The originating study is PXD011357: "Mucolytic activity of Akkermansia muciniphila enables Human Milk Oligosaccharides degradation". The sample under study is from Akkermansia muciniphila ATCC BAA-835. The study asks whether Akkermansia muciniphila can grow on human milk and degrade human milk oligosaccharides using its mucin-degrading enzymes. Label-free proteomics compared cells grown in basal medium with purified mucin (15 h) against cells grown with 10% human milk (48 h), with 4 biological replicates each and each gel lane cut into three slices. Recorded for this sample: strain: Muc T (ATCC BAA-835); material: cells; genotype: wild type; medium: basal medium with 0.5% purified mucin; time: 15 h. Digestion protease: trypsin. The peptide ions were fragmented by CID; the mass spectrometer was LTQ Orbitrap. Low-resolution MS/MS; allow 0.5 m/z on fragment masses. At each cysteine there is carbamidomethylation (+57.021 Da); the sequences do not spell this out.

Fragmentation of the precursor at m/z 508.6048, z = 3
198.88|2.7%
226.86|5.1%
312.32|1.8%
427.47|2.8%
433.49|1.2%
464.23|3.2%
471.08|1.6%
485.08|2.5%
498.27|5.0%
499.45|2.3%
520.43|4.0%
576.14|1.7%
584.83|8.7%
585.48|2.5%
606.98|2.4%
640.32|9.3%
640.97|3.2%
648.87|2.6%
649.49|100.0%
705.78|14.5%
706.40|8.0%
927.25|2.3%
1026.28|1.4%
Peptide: LLEEAQKDVWHR
Confidence in the match: 99%
Other contenders: none close
PTMs: none
Theoretical neutral mass: 1522.7892 Da
Explained intensity: 85%
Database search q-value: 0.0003
Organism: Akkermansia muciniphila
Neutral mass: 1522.793 Da
Stretches of unproven order: A5-D8, H11-R12
Assignments:
649.49 y10 2+
705.78 y11 2+
640.32 y10-H2O 2+
584.83 y9 2+
226.86 b2
498.27 y3
520.43 y8 2+
464.23 b8 2+
198.88 a2
485.08 b4
606.98 b10 2+
927.25 b8
1026.28 b9